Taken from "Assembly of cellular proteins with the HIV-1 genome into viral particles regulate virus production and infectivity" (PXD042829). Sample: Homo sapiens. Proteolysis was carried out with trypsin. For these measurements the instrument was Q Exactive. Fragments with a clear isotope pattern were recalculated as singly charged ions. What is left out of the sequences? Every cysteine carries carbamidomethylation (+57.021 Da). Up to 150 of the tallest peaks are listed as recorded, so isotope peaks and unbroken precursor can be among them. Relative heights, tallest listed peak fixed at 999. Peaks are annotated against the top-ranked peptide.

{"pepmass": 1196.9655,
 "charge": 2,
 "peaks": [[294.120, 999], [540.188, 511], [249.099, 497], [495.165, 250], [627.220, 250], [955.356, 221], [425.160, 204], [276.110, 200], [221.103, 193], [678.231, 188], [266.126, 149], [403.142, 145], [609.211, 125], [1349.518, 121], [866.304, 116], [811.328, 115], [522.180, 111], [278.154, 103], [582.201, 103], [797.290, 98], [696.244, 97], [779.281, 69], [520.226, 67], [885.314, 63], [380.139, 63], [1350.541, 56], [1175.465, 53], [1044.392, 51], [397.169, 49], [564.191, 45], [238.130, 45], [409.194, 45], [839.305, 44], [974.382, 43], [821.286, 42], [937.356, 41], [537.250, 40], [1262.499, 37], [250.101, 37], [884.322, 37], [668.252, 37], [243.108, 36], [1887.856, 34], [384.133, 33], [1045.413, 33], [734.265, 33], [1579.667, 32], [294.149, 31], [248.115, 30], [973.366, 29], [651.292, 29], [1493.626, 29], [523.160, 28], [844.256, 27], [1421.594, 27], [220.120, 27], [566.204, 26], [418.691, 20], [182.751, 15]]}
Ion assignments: 278.15 -> y2+ +MK, 409.19 -> y3+ +M, 537.25 -> y4+ +Q, 651.29 -> y5+ +N, 811.33 -> y6+ +C, 974.38 -> y7+ +Y, 1175.47 -> y9+ +SN, 1262.50 -> y10+ +S, 1349.52 -> y11+ +S, 294.12 -> b2+ +[Formyl]-QH, 425.16 -> b3+ +M, 540.19 -> b4+ +D, 627.22 -> b5+ +S, 973.37 -> b9+, 520.23 -> y4-NH3+, 276.11 -> b2-H2O+, 522.18 -> b4-H2O+, 523.16 -> b4-NH3+, 609.21 -> b5-H2O+, 696.24 -> b6-H2O+, 797.29 -> b7-H2O+, 884.32 -> b8-H2O+, 885.31 -> b8-NH3+, 955.36 -> b9-H2O+, 266.13 -> a2+, 397.17 -> a3+, 243.11 -> internal NQ, 384.13 -> internal HMD, 403.14 -> internal CNQ, 566.20 -> internal YCNQ
Likeliest peptide: [Formyl]-QHMDSSTSAASSSNYCNQMMK, 0.85 or none of these, 0.15
Mods: formylation on the N-terminus | Theoretical neutral mass: 2391.9188 Da | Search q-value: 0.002 | From protein: Ribonuclease pancreatic (RNASE1, P61823) | Location: 37-57 | Species: Bos taurus